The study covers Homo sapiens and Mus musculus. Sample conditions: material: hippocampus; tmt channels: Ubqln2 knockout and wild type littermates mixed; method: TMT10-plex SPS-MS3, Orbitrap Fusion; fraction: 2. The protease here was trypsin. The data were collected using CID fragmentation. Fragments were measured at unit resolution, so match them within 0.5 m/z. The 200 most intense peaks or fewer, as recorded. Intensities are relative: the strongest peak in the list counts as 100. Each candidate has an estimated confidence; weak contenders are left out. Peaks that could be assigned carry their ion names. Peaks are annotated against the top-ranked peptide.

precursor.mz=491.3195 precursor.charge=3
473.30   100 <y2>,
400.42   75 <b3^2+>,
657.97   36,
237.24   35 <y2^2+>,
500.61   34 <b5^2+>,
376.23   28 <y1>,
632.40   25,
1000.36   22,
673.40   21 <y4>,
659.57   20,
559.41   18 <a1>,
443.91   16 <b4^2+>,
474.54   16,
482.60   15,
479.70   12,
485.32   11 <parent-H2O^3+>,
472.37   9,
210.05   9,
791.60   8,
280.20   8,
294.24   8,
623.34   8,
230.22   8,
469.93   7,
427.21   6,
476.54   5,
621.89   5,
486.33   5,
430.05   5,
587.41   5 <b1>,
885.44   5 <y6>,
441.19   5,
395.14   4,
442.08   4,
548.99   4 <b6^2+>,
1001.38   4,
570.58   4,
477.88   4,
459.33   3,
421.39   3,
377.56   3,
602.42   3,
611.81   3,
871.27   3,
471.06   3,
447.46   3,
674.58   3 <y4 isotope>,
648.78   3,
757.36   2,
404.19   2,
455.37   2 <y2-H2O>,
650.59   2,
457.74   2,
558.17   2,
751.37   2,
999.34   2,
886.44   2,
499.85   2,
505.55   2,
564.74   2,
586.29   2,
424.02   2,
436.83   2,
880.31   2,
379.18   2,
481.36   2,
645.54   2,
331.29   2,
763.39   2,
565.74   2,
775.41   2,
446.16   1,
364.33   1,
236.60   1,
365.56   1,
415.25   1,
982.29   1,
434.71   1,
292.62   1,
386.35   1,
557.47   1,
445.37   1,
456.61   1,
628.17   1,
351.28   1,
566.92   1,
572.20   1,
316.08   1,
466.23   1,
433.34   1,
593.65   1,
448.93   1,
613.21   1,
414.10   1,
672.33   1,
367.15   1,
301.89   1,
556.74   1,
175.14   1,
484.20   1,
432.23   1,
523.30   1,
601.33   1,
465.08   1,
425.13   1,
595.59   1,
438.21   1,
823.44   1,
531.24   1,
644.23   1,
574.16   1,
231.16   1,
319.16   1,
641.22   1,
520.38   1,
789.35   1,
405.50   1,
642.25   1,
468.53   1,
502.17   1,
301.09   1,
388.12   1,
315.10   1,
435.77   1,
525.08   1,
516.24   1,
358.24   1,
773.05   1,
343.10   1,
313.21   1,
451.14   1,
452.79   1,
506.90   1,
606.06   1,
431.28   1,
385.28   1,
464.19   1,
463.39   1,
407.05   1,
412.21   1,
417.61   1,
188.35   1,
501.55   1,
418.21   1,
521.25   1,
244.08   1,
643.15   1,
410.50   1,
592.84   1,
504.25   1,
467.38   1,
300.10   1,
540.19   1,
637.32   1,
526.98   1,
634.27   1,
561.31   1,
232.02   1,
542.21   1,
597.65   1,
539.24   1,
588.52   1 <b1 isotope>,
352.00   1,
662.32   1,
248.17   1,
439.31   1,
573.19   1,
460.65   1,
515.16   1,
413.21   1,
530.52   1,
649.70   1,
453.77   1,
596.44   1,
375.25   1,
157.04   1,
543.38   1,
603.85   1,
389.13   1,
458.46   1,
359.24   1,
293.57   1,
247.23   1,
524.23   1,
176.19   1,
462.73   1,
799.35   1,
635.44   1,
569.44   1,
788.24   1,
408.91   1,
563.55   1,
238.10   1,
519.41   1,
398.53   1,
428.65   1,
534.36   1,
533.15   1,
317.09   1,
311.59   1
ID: [TMT6plex]-K[TMT6plex]PDSLPK[TMT6plex], 99%
Monoisotopic mass: 1470.9378 Da | Error: -0.8 ppm | Share of listed intensity explained: 45% | Residues the ladder does not order: P2-D3